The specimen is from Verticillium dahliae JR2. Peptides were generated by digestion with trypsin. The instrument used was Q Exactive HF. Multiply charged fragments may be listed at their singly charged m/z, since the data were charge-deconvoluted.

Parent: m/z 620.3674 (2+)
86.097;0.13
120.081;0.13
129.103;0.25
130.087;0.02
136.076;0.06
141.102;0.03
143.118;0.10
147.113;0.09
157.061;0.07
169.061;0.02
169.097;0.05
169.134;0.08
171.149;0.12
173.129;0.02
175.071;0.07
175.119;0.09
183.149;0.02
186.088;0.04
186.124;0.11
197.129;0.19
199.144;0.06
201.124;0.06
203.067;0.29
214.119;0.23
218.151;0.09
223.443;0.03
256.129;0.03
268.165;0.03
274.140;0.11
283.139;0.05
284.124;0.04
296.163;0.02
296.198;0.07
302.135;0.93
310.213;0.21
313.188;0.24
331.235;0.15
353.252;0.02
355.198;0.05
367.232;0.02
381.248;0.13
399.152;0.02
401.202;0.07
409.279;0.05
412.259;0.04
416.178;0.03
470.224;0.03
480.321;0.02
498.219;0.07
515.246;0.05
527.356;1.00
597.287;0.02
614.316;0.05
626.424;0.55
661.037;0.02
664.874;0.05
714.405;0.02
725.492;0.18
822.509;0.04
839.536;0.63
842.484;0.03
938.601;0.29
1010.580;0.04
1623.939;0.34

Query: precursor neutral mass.
Applying (m/z − 1.00728) × 2 yields 1238.720 Da.

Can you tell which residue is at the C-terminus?
K, that is, lysine.

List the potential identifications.
SDVVNVVPVIAK
Confidence: 0.99

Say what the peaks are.
y5 (527.36), b3 (302.14), y8 (839.54), y6 (626.42), b2 (203.07), y9 (938.60), y1-H2O (129.10), internal VVN (313.19), internal VN (214.12), internal PVI (310.21), internal VP (197.13), y7 (725.49), y3 (331.24), immonium L/I (86.10), internal PVIA (381.25), internal VV-CO (171.15), internal VN-CO (186.12), a3 (274.14), y2 (218.15), y1 (147.11), internal VP-CO (169.13), b4 (401.20), b5-NH3 (498.22), internal VVP (296.20), a2 (175.07), internal VV (199.14), y2-NH3 (201.12), b5 (515.25), b6 (614.32), internal VPVI (409.28), b3-H2O (284.12), y8-NH3 (822.51), internal VVNV (412.26), y1-NH3 (130.09), b6-NH3 (597.29)

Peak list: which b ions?
b2, b3, b4, b5 and b6.